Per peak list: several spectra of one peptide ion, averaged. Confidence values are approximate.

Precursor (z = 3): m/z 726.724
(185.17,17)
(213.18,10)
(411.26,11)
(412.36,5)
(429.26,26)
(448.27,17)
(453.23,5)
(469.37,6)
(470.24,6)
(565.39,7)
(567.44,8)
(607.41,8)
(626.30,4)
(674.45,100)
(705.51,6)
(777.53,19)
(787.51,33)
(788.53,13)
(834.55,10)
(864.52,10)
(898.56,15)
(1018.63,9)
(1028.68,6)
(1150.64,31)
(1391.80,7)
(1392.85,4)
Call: VLEQHGLSTANLQIPEAMVK
ID confidence: 0.90
Other possibilities: n/a
Elemental formula: C95H160N26O30S
Calculated mass: 2177.1514 Da
Explained intensity: 77%
Bonds covered: 8 of 19
Fragment annotation:
(185.17,17) (a2)
(213.18,10) (b2)
(411.26,11) (unknown)
(412.36,5) (unknown)
(429.26,26) (unknown)
(448.27,17) (y4)
(453.23,5) (b4-NH3)
(469.37,6) (unknown)
(470.24,6) (b4)
(565.39,7) (unknown)
(567.44,8) (unknown)
(607.41,8) (unknown)
(626.30,4) (unknown)
(674.45,100) (y6)
(705.51,6) (unknown)
(777.53,19) (b7)
(787.51,33) (y7)
(788.53,13) (y7 M+1)
(834.55,10) (unknown)
(864.52,10) (b8)
(898.56,15) (y8-NH3)
(1018.63,9) (b10-H2O)
(1028.68,6) (y9)
(1150.64,31) (b11)
(1391.80,7) (b13)
(1392.85,4) (b13 M+1)

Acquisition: Source species: Zea mays. Tandem mass spectra were obtained by HCD. Fragments were measured at unit resolution, so match them within 0.5 m/z.